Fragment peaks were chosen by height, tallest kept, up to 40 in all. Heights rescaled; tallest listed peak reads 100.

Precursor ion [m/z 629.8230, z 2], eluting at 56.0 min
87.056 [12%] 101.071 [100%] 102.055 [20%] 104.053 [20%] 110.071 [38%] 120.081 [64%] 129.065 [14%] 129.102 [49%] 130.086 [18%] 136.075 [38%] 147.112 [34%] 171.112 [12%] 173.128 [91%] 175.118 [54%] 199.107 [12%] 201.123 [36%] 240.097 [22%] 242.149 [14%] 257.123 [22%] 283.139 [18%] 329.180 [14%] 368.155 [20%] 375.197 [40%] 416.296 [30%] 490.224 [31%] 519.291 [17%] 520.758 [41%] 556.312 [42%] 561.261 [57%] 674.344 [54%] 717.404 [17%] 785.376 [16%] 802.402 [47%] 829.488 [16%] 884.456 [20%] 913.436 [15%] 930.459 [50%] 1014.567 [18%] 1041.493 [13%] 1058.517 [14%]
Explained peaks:
ion	m/z
y(1)+ +R	175.118
y(3)+ +AE	375.197
y(4)+ +D	490.224
y(5)+ +A	561.261
y(6)+ +L	674.344
y(7)+ +Q	802.402
y(8)+ +Q	930.459
y(9)+ +Q	1058.517
b(2)+ +SL	201.123
b(3)+ +Q	329.180
y(7)-NH3+	785.376
y(8)-NH3+	913.436
y(9)-NH3+	1041.493
y(9)-H2O++	520.758
a(2)+	173.128
internal-LQ	242.149
internal-QQ	257.123
Q immonium	101.071
E immonium	102.055
Leading candidate: SLQQQLADAER
P(correct): 99%
Modifications: none
Calculated monoisotopic mass: 1257.6313 Da
Precursor mass error: +0.1 ppm
Matched intensity: 58%
Protein match: Uveal autoantigen with coiled-coil domains and ankyrin repeats (UACA, A0A671TN14)
Organism: Sparus aurata
Measured neutral mass: 1257.631 Da

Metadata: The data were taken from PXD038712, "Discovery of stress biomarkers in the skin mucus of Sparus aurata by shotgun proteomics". The origin of the sample is Sparus aurata. The sample: material: skin mucus; treatment: hypoxia. The peptides result from digestion with trypsin. Instrument = Q Exactive.